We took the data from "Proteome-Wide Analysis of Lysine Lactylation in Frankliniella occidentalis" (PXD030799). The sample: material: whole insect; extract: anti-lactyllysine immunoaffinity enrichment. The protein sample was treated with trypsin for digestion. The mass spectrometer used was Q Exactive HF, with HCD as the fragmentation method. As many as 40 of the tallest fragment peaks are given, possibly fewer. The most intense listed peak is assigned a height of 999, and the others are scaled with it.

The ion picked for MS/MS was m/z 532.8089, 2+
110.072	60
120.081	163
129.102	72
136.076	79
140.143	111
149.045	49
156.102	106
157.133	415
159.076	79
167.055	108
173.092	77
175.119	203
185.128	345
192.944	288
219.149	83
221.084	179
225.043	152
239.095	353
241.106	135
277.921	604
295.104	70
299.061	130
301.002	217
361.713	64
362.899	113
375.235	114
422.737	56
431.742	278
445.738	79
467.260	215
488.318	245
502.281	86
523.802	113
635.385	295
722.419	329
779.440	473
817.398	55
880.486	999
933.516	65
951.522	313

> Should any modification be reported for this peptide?
The answer is yes: lactylation on K8.

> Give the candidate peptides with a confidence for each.
LATGSFLK(lac)R [0.90]

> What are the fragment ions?
mz,ion
120.081,imm(F)
157.133,a2
159.076,internal TG
173.092,internal AT
175.119,y1
185.128,b2
361.713,y5^2
375.235,y2
431.742,y7-H2O^2
467.260,y8-H2O^2
488.318,y3
523.802,prec-H2O^2
635.385,y4
722.419,y5
779.440,y6
880.486,y7
933.516,y8-H2O
951.522,y8

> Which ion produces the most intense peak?
The signal at m/z 880.486 is annotated y7: the last 7 residues (TGSFLKR), charge 1+.

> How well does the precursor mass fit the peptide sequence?
Theoretical m/z 532.8086; mass error +0.6 ppm.

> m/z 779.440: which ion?
The ion at m/z 779.440 is y6, corresponding to the last 6 residues (GSFLKR), charge 1+.

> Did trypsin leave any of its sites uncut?
It has none.